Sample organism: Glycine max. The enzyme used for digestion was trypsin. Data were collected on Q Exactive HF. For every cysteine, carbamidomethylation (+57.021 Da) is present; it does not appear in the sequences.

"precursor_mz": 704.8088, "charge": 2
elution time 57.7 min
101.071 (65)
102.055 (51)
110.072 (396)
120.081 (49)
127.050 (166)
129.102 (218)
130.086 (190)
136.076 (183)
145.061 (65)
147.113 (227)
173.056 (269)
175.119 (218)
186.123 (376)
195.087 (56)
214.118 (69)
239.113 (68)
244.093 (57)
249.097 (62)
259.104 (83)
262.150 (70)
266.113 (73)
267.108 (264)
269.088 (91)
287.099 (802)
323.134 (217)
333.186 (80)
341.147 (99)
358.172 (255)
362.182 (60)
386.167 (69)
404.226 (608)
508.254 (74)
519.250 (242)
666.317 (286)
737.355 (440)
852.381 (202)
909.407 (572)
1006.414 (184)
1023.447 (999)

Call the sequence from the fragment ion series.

With a charge of 2+, the precursor at m/z 704.8088 amounts to 1407.603 Da as a neutral molecule.

y ladder from the C-terminus, baseline water + proton = 19.018:
y1 175.119: +156.101 = R
y2 262.150: +87.031 = S
y3 333.186: +71.036 = A
y4 404.226: +71.040 = A
y5 519.250: +115.024 = D
y6 666.317: +147.067 = F
y7 737.355: +71.038 = A
y8 852.381: +115.026 = D
y9 909.407: +57.026 = G
y10 1023.447: +114.040 = N
From the last y ion to the intact peptide (MH+): 385.16 = a gap that this step does not resolve

b series, N-terminal end first, starting from the mass of a proton (1.007):
b2 173.056: +172.049 = tentatively D + G, order unknown
b3 287.099: +114.043 = N
b4 386.167: +99.068 = V

These singly charged ions give only part of the sequence: (172.049 Da)NVNGDAFDAASR.

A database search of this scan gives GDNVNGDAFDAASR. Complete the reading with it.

172.049: GD, 172.048 by calculation
The whole peptide comes to 1407.601 Da, against 1407.603 measured.

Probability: 0.99
Assignments:
mz,ion
1023.447,y10
287.099,b3
404.226,y4
909.407,y9
737.355,y7
186.123,int. NV-CO
666.317,y6
173.056,b2
358.172,a4
519.250,y5
175.119,y1
852.381,y8
1006.414,y10-NH3
269.088,b3-H2O
259.104,a3
333.186,y3
262.150,y2
214.118,int. NV
386.167,b4
145.061,a2
244.093,int. GDA
120.081,Imm-F